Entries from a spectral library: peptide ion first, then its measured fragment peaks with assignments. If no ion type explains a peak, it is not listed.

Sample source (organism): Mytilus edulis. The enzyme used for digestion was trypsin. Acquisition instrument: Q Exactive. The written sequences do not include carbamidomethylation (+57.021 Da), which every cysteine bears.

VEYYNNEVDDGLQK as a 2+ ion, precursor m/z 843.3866
129.101 34% (y1-H2O); 130.086 6% (y1-NH3); 136.075 100% (immonium Y); 147.112 9% (y1); 201.122 46% (a2); 229.117 87% (b2); 242.148 4% (internal LQ); 244.091 6% (internal NE)
257.160 15% (y2-H2O); 258.144 23% (y2-NH3); 275.172 10% (y2); 288.081 9% (internal DDG); 299.168 6% (internal GLQ); 343.158 5% (internal NEV); 392.178 24% (b3); 445.274 42% (y4)
560.300 31% (y5); 675.327 59% (y6); 774.397 38% (y7); 903.437 21% (y8); 1017.477 29% (y9); 1114.502 7% (y10-NH3); 1115.496 9% (y10-NH3 M+1); 1131.518 38% (y10)
1294.580 18% (y11); 1457.642 7% (y12); 1458.635 8% (y12 M+1)
Chance of being right: 99%